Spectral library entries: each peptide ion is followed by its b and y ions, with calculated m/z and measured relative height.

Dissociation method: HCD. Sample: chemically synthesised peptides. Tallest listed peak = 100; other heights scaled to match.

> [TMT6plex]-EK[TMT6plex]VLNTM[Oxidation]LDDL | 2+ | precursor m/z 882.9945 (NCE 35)
132.102 3 y1
247.129 10 y2
359.213 12 b1
362.156 4 y3
475.240 3 y4
521.837 58 b5++
572.361 100 b6++
645.878 37 b7++
702.420 8 b8++
716.471 18 b2
759.934 19 b9++
815.539 17 b3
817.447 16 b10++
928.623 12 b4
1042.666 15 b5
1143.714 6 b6

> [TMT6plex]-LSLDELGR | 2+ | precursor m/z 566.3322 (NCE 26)
175.119 20 y1
232.140 2 y2
343.254 21 b1
345.224 44 y3
430.286 6 b2
474.267 90 y4
543.370 6 b3
589.294 4 y5
658.397 100 b4
702.378 4 y6
787.440 60 b5
789.410 29 y7
900.524 18 b6
957.545 20 b7

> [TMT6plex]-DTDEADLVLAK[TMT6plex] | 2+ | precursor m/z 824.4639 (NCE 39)
345.197 29 b1
376.276 52 y1
446.245 8 b2
447.313 48 y2
560.397 41 y3
561.272 54 b3
659.465 20 y4
690.314 27 b4
761.352 11 b5
772.549 22 y5
876.378 100 b6
887.576 8 y6
958.613 6 y7
989.462 46 b7
1087.656 7 y8
1088.531 36 b8
1201.615 13 b9
1272.652 8 b10
1303.731 5 y10

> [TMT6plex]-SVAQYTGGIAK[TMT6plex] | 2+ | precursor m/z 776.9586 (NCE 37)
317.202 83 b1
376.276 73 y1
416.271 75 b2
447.313 73 y2
487.308 80 b3
560.397 13 y3
615.366 100 b4
617.418 23 y4
674.440 60 y5
775.488 71 y6
778.430 48 b5
879.477 25 b6
936.499 15 b7
938.551 57 y7
993.520 39 b8
1066.609 24 y8
1106.604 25 b9
1137.646 38 y9
1177.641 17 b10
1236.715 12 y10

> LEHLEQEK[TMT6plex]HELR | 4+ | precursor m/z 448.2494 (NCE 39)
175.119 100 y1
243.134 13 b2
277.656 25 y4++
288.203 87 y2
304.526 8 y5+++
380.193 42 b3
417.246 45 y3
433.240 8 y8+++
456.285 40 y5++
470.935 11 y9+++
493.277 7 b4
516.621 34 y10+++
520.806 30 y6++
554.305 37 y4
584.835 46 y7++
618.843 9 b8++
649.357 93 y8++
705.899 71 y9++

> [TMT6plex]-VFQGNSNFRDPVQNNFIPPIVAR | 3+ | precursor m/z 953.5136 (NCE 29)
175.119 38 y1
246.156 3 y2
326.711 9 y6++
329.239 53 b1
345.224 6 y3
476.307 25 b2
555.361 9 y5
604.366 19 b3
640.341 12 b9++
652.414 100 y6
661.387 6 b4
697.854 100 b10++
765.498 16 y7
775.430 9 b5
795.915 12 b12++
859.944 16 b13++
862.462 3 b6
912.567 16 y8
916.966 16 b14++
973.987 41 b15++
976.505 9 b7
999.039 3 y17++
1026.609 9 y9
1047.521 59 b16++
1104.063 56 b17++
1123.573 9 b8
1128.088 22 y20++
1140.652 19 y10
1192.117 22 y21++
1257.658 9 b20++
1265.651 66 y22++
1268.711 12 y11
1307.192 6 b21++
1342.711 16 b22++
1367.779 3 y12
1394.701 6 b10
1464.832 75 y13
1579.859 6 y14

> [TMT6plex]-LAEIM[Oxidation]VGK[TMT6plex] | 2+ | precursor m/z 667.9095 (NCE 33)
343.254 85 b1
376.276 56 y1
414.291 67 b2
433.297 67 y2
532.366 40 y3
543.334 100 b3
656.418 70 b4
679.401 18 y4
792.485 25 y5
803.453 18 b5
902.522 17 b6
992.565 31 y7

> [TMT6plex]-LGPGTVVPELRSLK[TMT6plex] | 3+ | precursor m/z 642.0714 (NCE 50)
343.254 81 b1
366.750 2 y4++
376.276 60 y1
400.276 74 b2
423.292 27 y5++
489.360 26 y2
497.328 4 b3
536.340 9 y7++
554.350 50 b4
576.392 57 y3
585.874 2 y8++
635.408 2 y9++
655.398 100 b5
732.493 3 y4
754.466 42 b6
762.969 2 y12++
791.480 2 y13++
845.577 19 y5
853.534 17 b7
974.620 3 y6
1071.672 36 y7
1079.630 2 b9
1170.741 11 y8
1269.809 5 y9
1370.857 4 y10
1427.878 9 y11
1524.931 2 y12

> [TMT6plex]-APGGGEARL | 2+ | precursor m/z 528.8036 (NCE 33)
132.102 3 y1
288.203 2 y2
301.207 100 b1
359.240 74 y3
378.704 9 y8++
398.260 2 b2
455.282 4 b3
463.256 34 b8++
512.303 6 b4
569.324 10 b5
602.326 2 y6
659.347 6 y7
698.367 60 b6
756.400 85 y8
769.404 10 b7

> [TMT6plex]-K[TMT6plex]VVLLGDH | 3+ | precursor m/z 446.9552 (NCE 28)
156.077 49 y1
271.104 5 y2
294.218 3 b1++
328.125 4 y3
343.752 4 b2++
393.286 13 b3++
441.209 2 y4
449.828 19 b4++
506.370 11 b5++
534.881 11 b6++
554.293 2 y5
592.394 100 b7++

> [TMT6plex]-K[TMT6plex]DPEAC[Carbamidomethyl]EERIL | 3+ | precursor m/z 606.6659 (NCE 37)
294.218 3 b1++
351.731 100 b2++
401.287 3 y3
464.779 4 b4++
500.297 2 b5++
530.330 4 y4
580.313 2 b6++
644.834 2 b7++
709.355 1 b8++
890.440 2 y7
1116.535 11 y9

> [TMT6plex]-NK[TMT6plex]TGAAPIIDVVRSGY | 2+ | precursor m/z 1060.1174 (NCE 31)
326.135 2 y3
344.213 6 b1
482.236 3 y4
581.304 3 y5
606.379 9 b8++
662.921 5 b9++
680.373 100 y6
701.471 8 b2
720.435 34 b10++
769.969 9 b11++
795.400 5 y7
802.519 4 b3
819.503 7 b12++
888.514 8 y15++
897.554 14 b13++
908.484 3 y8
930.577 11 b5
941.070 6 b14++
969.580 13 b15++
1001.614 18 b6
1118.620 12 y10
1189.658 5 y11
1260.695 2 y12
1317.716 5 y13
1418.764 5 y14
1439.862 26 b10